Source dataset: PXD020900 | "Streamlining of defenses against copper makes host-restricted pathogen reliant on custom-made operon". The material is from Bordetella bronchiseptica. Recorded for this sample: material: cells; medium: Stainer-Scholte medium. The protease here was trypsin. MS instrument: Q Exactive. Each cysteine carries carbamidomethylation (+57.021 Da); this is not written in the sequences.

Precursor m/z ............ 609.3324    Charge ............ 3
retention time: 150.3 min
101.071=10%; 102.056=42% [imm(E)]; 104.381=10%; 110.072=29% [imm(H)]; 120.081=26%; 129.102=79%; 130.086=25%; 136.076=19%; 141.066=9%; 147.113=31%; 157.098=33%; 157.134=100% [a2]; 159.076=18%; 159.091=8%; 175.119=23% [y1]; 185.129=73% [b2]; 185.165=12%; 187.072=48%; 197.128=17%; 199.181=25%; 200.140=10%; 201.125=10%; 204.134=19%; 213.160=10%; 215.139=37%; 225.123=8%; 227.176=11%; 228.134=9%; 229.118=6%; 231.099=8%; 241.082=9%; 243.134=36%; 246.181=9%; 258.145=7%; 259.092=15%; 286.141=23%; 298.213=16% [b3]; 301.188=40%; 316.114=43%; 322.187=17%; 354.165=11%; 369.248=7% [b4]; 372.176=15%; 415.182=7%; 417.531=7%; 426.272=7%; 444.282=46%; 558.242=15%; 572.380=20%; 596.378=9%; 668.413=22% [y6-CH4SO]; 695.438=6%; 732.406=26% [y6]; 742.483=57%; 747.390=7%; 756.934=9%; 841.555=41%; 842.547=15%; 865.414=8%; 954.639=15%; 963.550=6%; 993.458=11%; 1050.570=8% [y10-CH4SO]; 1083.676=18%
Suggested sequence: AIIALTESGHTPLIM(+15.99)SR
Estimated probability: 0.90
Calculated monoisotopic mass: 1824.9768 Da
Precursor mass error: -0.8 ppm
Cleavages seen: 5 of 16
Protein match: Pyruvate kinase (pyk, A0ABR4RAY0)
Position in protein: 380-396
Measured neutral mass: 1824.975 Da
Order not shown by the fragments: A1-I2, L5-T11, P12-S16